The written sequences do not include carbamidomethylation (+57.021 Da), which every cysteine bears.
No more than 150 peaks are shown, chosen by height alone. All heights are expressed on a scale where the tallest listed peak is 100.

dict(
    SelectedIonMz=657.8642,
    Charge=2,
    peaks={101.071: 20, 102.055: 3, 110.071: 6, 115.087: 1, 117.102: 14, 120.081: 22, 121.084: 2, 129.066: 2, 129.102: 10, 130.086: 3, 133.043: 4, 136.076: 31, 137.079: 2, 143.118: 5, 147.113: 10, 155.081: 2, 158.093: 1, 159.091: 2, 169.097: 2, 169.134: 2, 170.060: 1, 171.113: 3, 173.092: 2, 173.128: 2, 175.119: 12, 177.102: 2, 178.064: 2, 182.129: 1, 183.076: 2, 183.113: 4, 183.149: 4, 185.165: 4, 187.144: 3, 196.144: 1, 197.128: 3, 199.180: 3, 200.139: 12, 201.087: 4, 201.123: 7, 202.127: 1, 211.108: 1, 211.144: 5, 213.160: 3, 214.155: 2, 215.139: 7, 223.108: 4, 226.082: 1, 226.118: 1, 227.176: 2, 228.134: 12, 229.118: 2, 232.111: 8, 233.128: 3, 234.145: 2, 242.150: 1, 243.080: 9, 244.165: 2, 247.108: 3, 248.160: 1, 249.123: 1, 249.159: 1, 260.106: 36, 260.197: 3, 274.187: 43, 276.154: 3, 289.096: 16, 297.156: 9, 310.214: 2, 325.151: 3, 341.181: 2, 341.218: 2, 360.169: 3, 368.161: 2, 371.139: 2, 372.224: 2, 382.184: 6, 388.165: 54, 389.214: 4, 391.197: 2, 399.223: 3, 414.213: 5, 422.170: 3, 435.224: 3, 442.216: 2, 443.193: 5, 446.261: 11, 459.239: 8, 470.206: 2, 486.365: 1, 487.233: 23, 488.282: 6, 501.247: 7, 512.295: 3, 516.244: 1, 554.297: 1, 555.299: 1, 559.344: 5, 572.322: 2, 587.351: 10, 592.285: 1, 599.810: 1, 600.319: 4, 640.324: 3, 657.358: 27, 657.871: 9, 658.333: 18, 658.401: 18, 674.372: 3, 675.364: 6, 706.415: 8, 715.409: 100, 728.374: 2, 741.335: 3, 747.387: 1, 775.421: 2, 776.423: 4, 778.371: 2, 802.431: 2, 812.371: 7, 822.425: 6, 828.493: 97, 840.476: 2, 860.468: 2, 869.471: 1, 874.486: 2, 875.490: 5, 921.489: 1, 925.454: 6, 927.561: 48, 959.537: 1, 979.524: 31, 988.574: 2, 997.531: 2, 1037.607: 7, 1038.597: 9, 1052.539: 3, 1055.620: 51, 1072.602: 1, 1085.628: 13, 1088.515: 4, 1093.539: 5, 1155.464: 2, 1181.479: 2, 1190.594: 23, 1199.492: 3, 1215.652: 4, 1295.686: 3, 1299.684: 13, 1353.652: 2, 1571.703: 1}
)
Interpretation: VCQVIGAVVDVR (secure)
Share of listed intensity explained: 54%
Observed mass: 1313.714 Da
Peak labels: 101.071 [Q immonium], 129.066 [internal-GA], 133.043 [C(cam) immonium], 143.118 [internal-IG-CO], 158.093 [y1-NH3+], 171.113 [internal-IG], 175.119 [y1+], 185.165 [internal-VI-CO], 200.139 [internal-QV-CO], 213.160 [internal-VI], 228.134 [internal-QV], 232.111 [a2+], 242.150 [internal-IGA], 260.106 [b2+], 274.187 [y2+], 289.096 [internal-CQ], 341.218 [internal-QVI], 360.169 [a3+], 371.139 [b3-NH3+], 388.165 [b3+], 389.214 [y3+], 459.239 [a4+], 470.206 [b4-NH3+], 487.233 [b4+], 488.282 [y4+], 501.247 [internal-CQVI], 572.322 [a5+], 587.351 [y5+], 599.810 [y11-NH3++], 600.319 [b5+], 715.409 [y7+], 728.374 [b7+], 828.493 [y8+], 927.561 [y9+], 1037.607 [y10-H2O+], 1038.597 [y10-NH3+], 1055.620 [y10+], 1215.652 [y11+]

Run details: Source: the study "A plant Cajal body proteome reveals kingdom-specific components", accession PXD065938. Taxonomy: Nicotiana benthamiana. Sample details: material: leaf nuclear fractions and isolated Cajal bodies; extract: fluorescence-activated sorted nuclei and particles, crosslink reversed; method: label-free, Orbitrap Exploris 480, top20 HCD; pooled peak list. The digestion used trypsin. Processing: isotope clusters collapsed and converted to charge 1; other peaks left as measured.